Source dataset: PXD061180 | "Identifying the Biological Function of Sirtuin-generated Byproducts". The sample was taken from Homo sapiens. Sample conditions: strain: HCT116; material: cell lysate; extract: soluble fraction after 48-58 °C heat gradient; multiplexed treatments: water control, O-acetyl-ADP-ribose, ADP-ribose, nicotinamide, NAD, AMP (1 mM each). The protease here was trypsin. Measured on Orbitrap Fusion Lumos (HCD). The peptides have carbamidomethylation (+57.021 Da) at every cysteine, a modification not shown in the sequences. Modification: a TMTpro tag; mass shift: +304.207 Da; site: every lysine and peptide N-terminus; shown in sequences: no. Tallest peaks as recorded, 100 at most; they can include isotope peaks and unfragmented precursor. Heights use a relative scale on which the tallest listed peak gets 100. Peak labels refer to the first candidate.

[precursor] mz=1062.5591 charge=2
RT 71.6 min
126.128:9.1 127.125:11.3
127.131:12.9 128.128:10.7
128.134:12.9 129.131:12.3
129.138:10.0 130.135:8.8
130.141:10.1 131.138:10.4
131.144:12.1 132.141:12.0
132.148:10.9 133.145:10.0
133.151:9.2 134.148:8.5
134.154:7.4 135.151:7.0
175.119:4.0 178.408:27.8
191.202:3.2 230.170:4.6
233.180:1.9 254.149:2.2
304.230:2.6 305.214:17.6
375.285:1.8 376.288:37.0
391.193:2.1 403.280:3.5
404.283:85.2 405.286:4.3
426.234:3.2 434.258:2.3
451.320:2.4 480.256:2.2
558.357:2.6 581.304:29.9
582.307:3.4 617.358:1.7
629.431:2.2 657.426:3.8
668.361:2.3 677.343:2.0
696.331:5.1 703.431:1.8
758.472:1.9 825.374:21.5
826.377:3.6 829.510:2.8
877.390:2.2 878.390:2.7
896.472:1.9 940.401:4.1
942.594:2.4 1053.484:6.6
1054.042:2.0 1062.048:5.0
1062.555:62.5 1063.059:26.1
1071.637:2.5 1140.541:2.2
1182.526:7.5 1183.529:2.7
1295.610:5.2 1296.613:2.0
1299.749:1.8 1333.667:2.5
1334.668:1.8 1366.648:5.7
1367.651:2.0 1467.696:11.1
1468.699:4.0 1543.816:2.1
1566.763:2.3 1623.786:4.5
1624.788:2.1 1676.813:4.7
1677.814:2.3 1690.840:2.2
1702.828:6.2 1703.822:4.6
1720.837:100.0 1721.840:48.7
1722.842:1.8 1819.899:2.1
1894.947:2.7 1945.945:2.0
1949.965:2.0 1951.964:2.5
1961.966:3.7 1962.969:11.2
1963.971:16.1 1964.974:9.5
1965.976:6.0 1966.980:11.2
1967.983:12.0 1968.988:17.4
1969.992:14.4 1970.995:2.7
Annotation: 175.119 (y1); 480.256 (y4); 581.304 (y5); 696.331 (y6); 825.374 (y7); 940.401 (y8); 1053.484 (y9); 1182.526 (y10); 1295.610 (y11); 1366.648 (y12); 1467.696 (y13); 1566.763 (y14); 1623.786 (y15); 1720.837 (y16); 404.283 (b1); 558.357 (b3); 657.426 (b4); 758.472 (b5); 829.510 (b6); 942.594 (b7); 1071.637 (b8); 1299.749 (b10); 1543.816 (b12); 1702.828 (y16-H2O); 376.288 (a1); 629.431 (a4); 1062.555 (precursor++); 254.149 (int. PGV); 426.234 (int. PGVTA); 305.214 (intact tag); 126.128 (reporter ion); 127.125 (reporter ion); 127.131 (reporter ion); 128.128 (reporter ion); 128.134 (reporter ion); 129.131 (reporter ion); 129.138 (reporter ion); 130.135 (reporter ion); 130.141 (reporter ion); 131.138 (reporter ion); 131.144 (reporter ion); 132.141 (reporter ion); 132.148 (reporter ion); 133.145 (reporter ion); 133.151 (reporter ion); 134.148 (reporter ion); 134.154 (reporter ion); 135.151 (reporter ion); 405.286 (b1 iso1); 582.307 (y5 iso1); 826.377 (y7 iso1); 1063.059 (precursor++ iso1); 1183.529 (y10 iso1); 1296.613 (y11 iso1); 1367.651 (y12 iso1); 1468.699 (y13 iso1); 1624.788 (y15 iso1); 1703.822 (y16-H2O iso1); 1721.840 (y16 iso1); 1722.842 (y16 iso2)
Interpretation: VPGVTAIELDEDTGTFR
Assignment confidence: 99%
Modified residues: only the fixed ones; Theoretical neutral mass: 2123.1071 Da; Mass error: -1.6 ppm; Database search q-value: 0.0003; Protein: RNA-binding protein FXR1 (FXR1, P51114); Protein positions: 247-263; Protein's organism: Homo sapiens